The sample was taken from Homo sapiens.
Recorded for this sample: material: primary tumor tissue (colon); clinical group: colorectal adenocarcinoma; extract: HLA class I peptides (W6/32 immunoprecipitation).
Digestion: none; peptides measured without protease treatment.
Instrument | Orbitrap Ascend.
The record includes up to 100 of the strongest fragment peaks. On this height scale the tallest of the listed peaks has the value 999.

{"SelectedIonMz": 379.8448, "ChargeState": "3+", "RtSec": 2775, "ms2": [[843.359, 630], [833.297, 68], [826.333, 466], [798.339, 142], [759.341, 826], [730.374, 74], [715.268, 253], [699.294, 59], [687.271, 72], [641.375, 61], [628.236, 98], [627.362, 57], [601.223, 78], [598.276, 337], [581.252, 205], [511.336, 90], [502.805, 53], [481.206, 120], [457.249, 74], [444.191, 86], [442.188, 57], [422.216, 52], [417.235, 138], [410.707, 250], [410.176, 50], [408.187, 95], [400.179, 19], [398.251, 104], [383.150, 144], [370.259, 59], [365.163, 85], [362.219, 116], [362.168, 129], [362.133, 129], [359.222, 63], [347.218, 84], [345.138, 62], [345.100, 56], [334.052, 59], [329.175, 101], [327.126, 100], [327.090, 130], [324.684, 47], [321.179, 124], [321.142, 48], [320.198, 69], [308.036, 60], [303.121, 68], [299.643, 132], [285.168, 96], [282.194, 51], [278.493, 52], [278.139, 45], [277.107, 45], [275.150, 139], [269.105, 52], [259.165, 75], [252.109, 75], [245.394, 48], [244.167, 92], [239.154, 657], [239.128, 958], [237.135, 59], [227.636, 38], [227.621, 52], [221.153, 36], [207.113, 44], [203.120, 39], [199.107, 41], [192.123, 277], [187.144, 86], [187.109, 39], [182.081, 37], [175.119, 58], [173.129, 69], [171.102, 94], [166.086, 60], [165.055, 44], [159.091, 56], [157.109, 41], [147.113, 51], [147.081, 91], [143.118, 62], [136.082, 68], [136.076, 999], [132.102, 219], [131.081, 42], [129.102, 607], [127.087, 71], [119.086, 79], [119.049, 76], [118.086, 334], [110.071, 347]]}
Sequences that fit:
1. KSMNHMNYL 0.98
Mods: none | Molecular formula: C48H76N14O14S2 | Precursor mass error: +1.7 ppm | Share of listed intensity explained: 28% | Bonds covered: 4 of 8 | Species: Homo sapiens | Residues whose order the peaks leave open: K1-H5
Ion assignments: 110.071 -> Imm-H, 132.102 -> y(1)+, 136.076 -> Imm-Y, 199.107 -> b(2)-NH3+, 299.643 -> b(5)++, 365.163 -> b(6)++, 383.150 -> int MNH, 444.191 -> b(4)-NH3+, 581.252 -> b(5)-NH3+, 598.276 -> b(5)+, 826.333 -> b(7)-NH3+, 843.359 -> b(7)+